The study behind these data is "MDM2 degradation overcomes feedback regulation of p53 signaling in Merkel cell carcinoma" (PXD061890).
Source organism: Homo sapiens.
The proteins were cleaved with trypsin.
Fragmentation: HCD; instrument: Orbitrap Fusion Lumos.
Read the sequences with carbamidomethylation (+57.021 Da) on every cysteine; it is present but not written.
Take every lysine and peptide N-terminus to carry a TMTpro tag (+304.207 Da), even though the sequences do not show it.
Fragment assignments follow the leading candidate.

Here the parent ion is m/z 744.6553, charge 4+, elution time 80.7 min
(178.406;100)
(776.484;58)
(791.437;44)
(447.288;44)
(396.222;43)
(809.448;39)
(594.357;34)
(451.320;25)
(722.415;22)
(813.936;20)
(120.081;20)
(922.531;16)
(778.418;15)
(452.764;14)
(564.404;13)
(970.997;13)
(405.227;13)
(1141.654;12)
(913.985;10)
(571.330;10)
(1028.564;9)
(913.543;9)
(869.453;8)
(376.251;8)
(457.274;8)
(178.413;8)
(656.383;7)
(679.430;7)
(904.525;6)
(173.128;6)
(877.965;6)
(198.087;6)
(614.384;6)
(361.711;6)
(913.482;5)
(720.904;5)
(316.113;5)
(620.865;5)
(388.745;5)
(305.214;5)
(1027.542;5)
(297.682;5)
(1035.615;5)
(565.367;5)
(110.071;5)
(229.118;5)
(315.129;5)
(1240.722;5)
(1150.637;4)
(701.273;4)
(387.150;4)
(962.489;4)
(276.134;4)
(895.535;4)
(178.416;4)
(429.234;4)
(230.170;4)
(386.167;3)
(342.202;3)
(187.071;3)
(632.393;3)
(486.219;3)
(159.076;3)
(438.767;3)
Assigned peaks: 451.320 y1+ +K, 564.404 y2+ +L, 679.430 y3+ +D, 776.484 y4+ +P, 388.745 y4++, 913.543 y5+ +H, 457.274 y5++, 1028.564 y6+ +D, 1141.654 y7+ +L, 571.330 y7++, 1240.722 y8+ +V, 620.865 y8++, 656.383 y9++ +A, 720.904 y10++ +E, 778.418 y11++ +D, 813.936 y12++ +A, 877.965 y13++ +Q, 913.482 y14++ +A, 970.997 y15++ +D, 1027.542 y16++ +L, 376.251 b1+ +A, 447.288 b2+ +A, 594.357 b3+ +F, 722.415 b4+ +Q, 809.448 b5+ +S, 922.531 b6+ +L, 1035.615 b7+ +L, 1150.637 b8+ +D, 895.535 y5-H2O+, 869.453 y13-NH3++, 962.489 y15-NH3++, 791.437 b5-H2O+, 904.525 b6-H2O+, 159.076 int DA-CO, 187.071 int DA, 229.118 int LD, 276.134 int FQ, 315.129 int DAQ, 316.113 int ADE, 342.202 int LLD, 386.167 int DAQA, 387.150 int ADEA, 429.234 int SLLD, 110.071 H immonium, 120.081 F immonium, 305.214 intact tag, 913.985 y14++ isotope
Top candidate: AAFQSLLDAQADEAVLDHPDLK
Match confidence: 0.99
Mods: only the fixed ones
Bonds covered: 21 of 21
Protein match: COMM domain-containing protein 3 (COMMD3, Q9UBI1)
Taxon: Homo sapiens
Order not fixed by the main ion series: none